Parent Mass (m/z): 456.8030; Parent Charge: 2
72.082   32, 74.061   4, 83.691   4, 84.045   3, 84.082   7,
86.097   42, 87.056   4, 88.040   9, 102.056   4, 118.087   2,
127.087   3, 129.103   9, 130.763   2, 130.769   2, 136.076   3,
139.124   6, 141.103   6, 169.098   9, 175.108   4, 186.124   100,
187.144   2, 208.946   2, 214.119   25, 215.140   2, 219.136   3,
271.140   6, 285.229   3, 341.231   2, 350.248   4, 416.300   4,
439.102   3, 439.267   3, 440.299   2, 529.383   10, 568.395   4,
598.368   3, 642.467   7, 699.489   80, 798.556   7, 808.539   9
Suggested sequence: NVGLIRKL
ID confidence: 99%
Also possible: n/a
Chemical formula: C41H77N13O10 | Share of listed intensity explained: 76% | Cleavages seen: 5 of 7 | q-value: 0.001 | Organism: Homo sapiens | Order not fixed by the main ion series: R6-L8
Peak labels: {"V immonium": 72.082, "K-NH3 immonium": 84.082, "L/I immonium": 86.097, "a1": 87.056, "a2": 186.124, "b2": 214.119, "b3": 271.140, "y6^2": 350.248, "y3": 416.300, "int GLIR": 440.299, "y4": 529.383, "y5": 642.467, "y6": 699.489, "y7": 798.556}

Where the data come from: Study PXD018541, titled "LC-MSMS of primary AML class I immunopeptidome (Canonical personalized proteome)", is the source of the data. The sample derives from Homo sapiens. Experimental condition: material: leukemic blasts; clinical group: acute myeloid leukemia; extract: MHC class I peptides. Digestion: none; peptides measured without protease treatment. Acquisition instrument: Q Exactive HF.